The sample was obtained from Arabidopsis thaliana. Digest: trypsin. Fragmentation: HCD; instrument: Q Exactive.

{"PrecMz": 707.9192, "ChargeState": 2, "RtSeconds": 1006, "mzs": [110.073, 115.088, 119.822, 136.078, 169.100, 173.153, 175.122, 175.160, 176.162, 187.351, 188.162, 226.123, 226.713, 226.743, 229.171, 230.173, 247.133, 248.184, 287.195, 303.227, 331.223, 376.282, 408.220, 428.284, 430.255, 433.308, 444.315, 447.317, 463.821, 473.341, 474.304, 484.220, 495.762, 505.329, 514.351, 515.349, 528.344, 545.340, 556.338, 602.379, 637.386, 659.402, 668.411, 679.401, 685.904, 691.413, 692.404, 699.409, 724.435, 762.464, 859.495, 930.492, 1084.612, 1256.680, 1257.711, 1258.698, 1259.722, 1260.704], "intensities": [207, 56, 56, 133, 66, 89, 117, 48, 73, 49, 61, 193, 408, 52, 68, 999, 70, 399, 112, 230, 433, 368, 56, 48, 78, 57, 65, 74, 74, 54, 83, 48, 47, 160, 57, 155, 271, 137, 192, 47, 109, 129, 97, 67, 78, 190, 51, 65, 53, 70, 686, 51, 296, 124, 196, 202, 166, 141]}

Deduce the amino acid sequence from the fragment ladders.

Precursor neutral mass is 1413.824 Da (m/z 707.9192, charge state 2+).

With water plus a proton (19.018) as the starting point, the y ladder from the C-terminus reads:
y1 376.282: +357.264 = K(+229.16)
y2 505.329: +129.047 = E
y3 691.413: +186.084 = W
y4 762.464: +71.051 = A
y ion 1084.612: +322.148 = a gap of unknown composition
From the last y ion up to MH+: 330.22 = T with the terminal +229.16

From the N-terminus, the b series, with one proton (1.007) as its origin:
b1 331.223: +330.216 = T with the terminal +229.16
b2 428.284: +97.061 = P
b3 556.338: +128.054 = Q
b5 724.435: +168.097 = a gap, perhaps A + P
From: last b ion; to: whole peptide (MH+ - H2O); difference: 672.39 = a gap of unknown composition

Given the precursor mass, the b ion at 556.338 and the y ion at 762.464 break bonds that are 97.04 apart: P

The peptide that matches is (+229.16)-TPQPAWEK(+229.16), with a calculated mass of 1413.802 Da.

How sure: very strong, 99%
Labelled peaks:
376.282 y1
505.329 y2
691.413 y3
762.464 y4
859.495 y5
430.255 y5 2+
1084.612 y7
331.223 b1
428.284 b2
556.338 b3
724.435 b5
303.227 a1
528.344 a3
699.409 precursor-NH3 2+
484.220 int. PAWE
230.173 cleaved tag